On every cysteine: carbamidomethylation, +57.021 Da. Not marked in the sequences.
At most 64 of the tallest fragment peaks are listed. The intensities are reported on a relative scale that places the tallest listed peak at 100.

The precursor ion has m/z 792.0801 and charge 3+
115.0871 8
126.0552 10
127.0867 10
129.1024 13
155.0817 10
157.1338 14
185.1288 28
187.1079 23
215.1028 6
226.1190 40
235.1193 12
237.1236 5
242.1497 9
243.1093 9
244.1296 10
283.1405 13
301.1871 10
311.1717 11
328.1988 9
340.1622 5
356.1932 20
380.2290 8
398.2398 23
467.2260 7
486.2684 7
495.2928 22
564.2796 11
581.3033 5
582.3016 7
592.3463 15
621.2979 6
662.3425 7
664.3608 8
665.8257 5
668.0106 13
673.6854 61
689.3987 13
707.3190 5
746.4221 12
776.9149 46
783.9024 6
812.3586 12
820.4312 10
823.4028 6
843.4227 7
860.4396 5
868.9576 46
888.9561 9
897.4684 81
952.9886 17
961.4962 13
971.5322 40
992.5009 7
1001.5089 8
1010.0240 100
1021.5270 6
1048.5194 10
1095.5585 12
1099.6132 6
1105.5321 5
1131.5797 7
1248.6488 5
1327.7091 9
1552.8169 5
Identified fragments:
- 301.1871: y3
- 398.2398: y4
- 495.2928: y5
- 592.3463: y6
- 689.3987: y7
- 746.4221: y8
- 971.5322: y10
- 486.2684: y10++
- 1327.7091: y14
- 664.3608: y14++
- 1552.8169: y16
- 776.9149: y16++
- 820.4312: y17++
- 868.9576: y18++
- 897.4684: y19++
- 961.4962: y20++
- 1010.0240: y21++
- 1095.5585: y23++
- 185.1288: b2
- 242.1497: b3
- 356.1932: b4
- 581.3033: b6
- 843.4227: b18++
- 129.1024: y1-H2O
- 187.1079: y2-NH3
- 380.2290: y4-H2O
- 860.4396: y18-NH3++
- 888.9561: y19-NH3++
- 952.9886: y20-NH3++
- 1001.5089: y21-NH3++
- 564.2796: b6-NH3
- 621.2979: b7-NH3
- 157.1338: a2
- 328.1988: a4
- 127.0867: int(GP-CO)
- 155.0817: int(GP)
- 226.1190: int(PQ)
- 243.1093: int(AGN)
- 283.1405: int(PQG)
- 340.1622: int(NPQ)
- 467.2260: int(PQGPS)
- 582.3016: int(PQGGNK)
Possible sequences:
  IAGNPQGPSPQGGNKPQGPPPPPGK, 99%
Theoretical neutral mass: 2373.2189 Da; Explained intensity: 77%; Bonds covered: 16 of 24; Species: Homo sapiens; Order not shown by the fragments: I1-A2, P10-Q11, G12-K15, P16-Q17, P23-K25

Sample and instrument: Sampled organism(s): Homo sapiens. Sample details: material: stimulated saliva; extract: LysC and trypsin digest; method: nano-LC C18 reversed phase, Q Exactive HF, top12 DDA HCD. The technique used to fragment the peptides was HCD.